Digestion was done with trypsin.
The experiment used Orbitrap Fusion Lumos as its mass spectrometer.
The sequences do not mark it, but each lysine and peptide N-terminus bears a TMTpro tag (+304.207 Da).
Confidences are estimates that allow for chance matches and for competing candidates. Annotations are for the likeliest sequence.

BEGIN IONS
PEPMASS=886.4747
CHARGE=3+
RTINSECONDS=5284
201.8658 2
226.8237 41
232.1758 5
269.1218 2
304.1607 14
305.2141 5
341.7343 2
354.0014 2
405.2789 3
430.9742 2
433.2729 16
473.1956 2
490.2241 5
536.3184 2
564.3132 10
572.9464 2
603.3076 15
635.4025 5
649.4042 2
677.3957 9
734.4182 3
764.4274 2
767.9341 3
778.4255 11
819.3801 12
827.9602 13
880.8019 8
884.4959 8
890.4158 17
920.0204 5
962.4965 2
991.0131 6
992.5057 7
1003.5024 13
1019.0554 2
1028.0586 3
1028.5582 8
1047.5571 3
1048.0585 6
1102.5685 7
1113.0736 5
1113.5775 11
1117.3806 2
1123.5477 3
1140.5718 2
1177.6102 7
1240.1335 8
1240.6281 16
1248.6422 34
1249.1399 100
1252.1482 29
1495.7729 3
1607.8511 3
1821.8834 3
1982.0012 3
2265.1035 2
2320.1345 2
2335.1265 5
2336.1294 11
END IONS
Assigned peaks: y2 (304.16), y4 (490.22), y5 (603.31), y7 (819.38), y8 (890.42), y9 (1003.50), y10 (1102.57), y11^2 (767.93), y14^2 (962.50), y15^2 (991.01), y16^2 (1047.56), y17^2 (1113.07), b1 (433.27), b2 (564.31), b3 (677.40), b4 (734.42), b6 (992.51), b7 (1123.55), b8^2 (778.43), b9^2 (827.96), b10^2 (884.50), b11^2 (920.02), b13^2 (1028.06), y4-NH3 (473.20), b13-H2O^2 (1019.06), a1 (405.28), a2 (536.32), a3 (649.40), precursor-NH3^3 (880.80), cleaved tag (305.21), b13^2 iso1 (1028.56), y16^2 iso1 (1048.06), y17^2 iso1 (1113.58)
Top hit: QMLGEEMKVIASELGEER
Assignment confidence: near certain
Modifications: only the fixed ones; Calculated mass: 2656.4061 Da; Mass error: -1.4 ppm; Backbone bonds with an ion: 13 of 17; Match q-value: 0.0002; Measured neutral mass: 2656.402 Da; Order not shown by the fragments: S12-E13, G15-E16, E17-R18